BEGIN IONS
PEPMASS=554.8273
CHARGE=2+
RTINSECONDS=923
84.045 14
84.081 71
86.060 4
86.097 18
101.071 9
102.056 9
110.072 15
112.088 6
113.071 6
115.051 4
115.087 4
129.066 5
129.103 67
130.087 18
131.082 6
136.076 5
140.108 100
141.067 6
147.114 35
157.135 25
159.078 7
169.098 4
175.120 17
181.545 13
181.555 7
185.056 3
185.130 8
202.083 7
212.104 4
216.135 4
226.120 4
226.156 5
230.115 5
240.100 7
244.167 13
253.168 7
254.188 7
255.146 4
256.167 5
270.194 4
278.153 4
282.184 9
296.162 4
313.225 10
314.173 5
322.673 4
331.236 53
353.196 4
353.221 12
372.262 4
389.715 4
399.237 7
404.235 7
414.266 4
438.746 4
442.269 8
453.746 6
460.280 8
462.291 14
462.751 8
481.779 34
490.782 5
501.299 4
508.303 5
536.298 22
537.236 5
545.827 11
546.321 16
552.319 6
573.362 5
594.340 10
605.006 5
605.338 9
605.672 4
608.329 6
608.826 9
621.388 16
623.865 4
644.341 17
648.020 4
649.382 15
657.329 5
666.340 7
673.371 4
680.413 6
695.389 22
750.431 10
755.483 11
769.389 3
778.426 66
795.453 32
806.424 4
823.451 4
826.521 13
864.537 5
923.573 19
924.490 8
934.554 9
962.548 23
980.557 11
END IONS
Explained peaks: 147.114 [y1 +K]; 331.236 [y2 +K[Propionyl]]; 460.280 [y3 +E]; 573.362 [y4 +L]; 270.194 [b2 +IR]; 399.237 [b3 +E]; 536.298 [b4 +H]; 649.382 [b5 +L]; 778.426 [b6 +E]; 389.715 [b6²⁺]; 962.548 [b7 +K[Propionyl]]; 481.779 [b7²⁺]; 129.103 [y1-H2O]; 130.087 [y1-NH3]; 313.225 [y2-H2O]; 442.269 [y3-H2O]; 253.168 [b2-NH3]; 508.303 [a4]; 621.388 [a5]; 750.431 [a6]; 934.554 [a7]; 545.827 [prec-H2O²⁺]; 546.321 [prec-NH3²⁺]; 84.045 [immonium E-H2O]; 84.081 [immonium K-NH3]; 86.097 [immonium L/I]; 102.056 [immonium E]; 110.072 [immonium H]; 112.088 [immonium R-NH3]
Possible identities: {"IREHLEK[Propionyl]K": 0.90}
PTMs: propionylation on K7 | Calculated mass: 1107.6400 Da | Precursor mass error: +0.0 ppm | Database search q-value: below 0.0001 | Protein: Keratin, type I cytoskeletal 18 (KRT18, P05783) | Precursor neutral mass: 1107.640 Da

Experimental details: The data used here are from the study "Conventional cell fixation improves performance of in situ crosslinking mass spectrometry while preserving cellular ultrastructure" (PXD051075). Organisms in this study: Escherichia coli and Homo sapiens. Conditions of this sample: strain: A549; material: cells; treatment: no fixation; dose: 1 mM labeling reagent; time: 30 min labeling; medium: Ham's F-12K with 10% FBS. The peptides result from digestion with trypsin. Peptides were fragmented with HCD and the spectra were recorded on Orbitrap Eclipse.